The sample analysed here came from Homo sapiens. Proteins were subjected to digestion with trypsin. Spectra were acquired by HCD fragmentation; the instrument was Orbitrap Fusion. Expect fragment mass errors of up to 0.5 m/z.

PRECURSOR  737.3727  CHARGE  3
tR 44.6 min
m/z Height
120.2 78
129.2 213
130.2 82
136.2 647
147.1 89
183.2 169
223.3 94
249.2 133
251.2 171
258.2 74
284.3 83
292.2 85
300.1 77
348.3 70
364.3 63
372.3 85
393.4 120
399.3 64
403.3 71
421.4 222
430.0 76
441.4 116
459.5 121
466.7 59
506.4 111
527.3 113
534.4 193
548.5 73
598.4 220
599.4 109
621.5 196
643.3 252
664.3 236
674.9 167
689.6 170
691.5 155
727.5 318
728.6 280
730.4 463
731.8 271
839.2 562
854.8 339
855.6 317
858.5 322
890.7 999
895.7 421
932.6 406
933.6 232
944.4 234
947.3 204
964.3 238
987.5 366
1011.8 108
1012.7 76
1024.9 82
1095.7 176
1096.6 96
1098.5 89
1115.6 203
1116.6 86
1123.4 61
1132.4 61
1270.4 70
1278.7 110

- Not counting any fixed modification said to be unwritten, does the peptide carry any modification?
  No, there is none to report.

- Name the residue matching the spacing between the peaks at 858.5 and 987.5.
  It works out to 129.0, which fits glutamate (E) (residue mass 129.0).

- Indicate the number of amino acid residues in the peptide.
  Peptide length = 19 residues.

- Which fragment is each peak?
  147.1 y(1), 527.3 y(4), 598.4 y(5), 300.1 y(5)^2+, 727.5 y(6), 364.3 y(6)^2+, 858.5 y(7), 430.0 y(7)^2+, 987.5 y(8), 1115.6 y(9), 1278.7 y(10), 689.6 y(11)^2+, 839.2 y(14)^2+, 895.7 y(15)^2+, 421.4 b(4), 534.4 b(5), 621.5 b(6), 932.6 b(9), 466.7 b(9)^2+, 1095.7 b(10), 548.5 b(10)^2+, 129.2 y(1)-H2O, 1098.5 y(9)-NH3, 1011.8 y(17)-H2O^2+, 403.3 b(4)-H2O, 393.4 a(4), 506.4 a(5), 284.3 y(2) or b(3), 643.3 y(16)^3+ or b(17)^3+, 964.3 y(16)^2+ or b(17)^2+, 731.8 p-H2O^3+, 136.2 imm(Y), 599.4 y(5) iso1, 933.6 b(9) iso1, 1096.6 b(10) iso1, 1116.6 y(9) iso1

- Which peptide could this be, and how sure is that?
  GILHLSPDVYQEMEASRHK
Assignment confidence: 99%
Runners-up: n/a